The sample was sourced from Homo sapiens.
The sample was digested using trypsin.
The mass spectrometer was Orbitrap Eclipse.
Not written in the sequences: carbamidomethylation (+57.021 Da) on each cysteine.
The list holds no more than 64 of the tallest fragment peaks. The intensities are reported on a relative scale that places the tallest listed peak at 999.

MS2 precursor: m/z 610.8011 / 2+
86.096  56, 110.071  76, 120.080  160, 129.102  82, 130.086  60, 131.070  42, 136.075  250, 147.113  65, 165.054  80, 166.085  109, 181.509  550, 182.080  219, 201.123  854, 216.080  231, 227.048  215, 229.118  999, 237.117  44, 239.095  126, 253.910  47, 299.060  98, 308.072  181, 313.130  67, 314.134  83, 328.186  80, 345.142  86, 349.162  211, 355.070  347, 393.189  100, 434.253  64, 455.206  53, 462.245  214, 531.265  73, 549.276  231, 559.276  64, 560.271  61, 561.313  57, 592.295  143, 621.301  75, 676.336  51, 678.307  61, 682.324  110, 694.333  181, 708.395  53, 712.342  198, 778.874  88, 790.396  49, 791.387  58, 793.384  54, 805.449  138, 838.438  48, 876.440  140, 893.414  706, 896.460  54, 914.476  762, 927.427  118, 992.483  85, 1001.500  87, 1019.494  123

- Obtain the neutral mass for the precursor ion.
  Mass (neutral) 1219.588 Da, computed as (m/z − 1.00728) × 2.

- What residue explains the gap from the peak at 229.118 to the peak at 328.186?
  Observed 99.068, residue mass 99.068, matched to valine (V).

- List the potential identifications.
  DLVPNHLSYY
Conf.: confident, 99%
Lower-ranked matches: n/a

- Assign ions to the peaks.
  229.118  b2
201.123  a2
893.414  y7
136.075  immonium Y
549.276  internal PNHLS
182.080  y1
462.245  internal PNHL
349.162  internal PNH
712.342  internal PNHLSY
682.324  y5
345.142  y2
992.483  y8
328.186  b3
110.071  immonium H
86.096  immonium L/I
676.336  b6

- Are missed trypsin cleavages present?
  No missed sites.

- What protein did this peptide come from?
  Leucine--tRNA ligase, cytoplasmic (LARS1, Q9P2J5), residues 676 to 685.

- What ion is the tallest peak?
  m/z 229.118 is assigned as b2, that is, the first 2 residues (DL), charge 1+.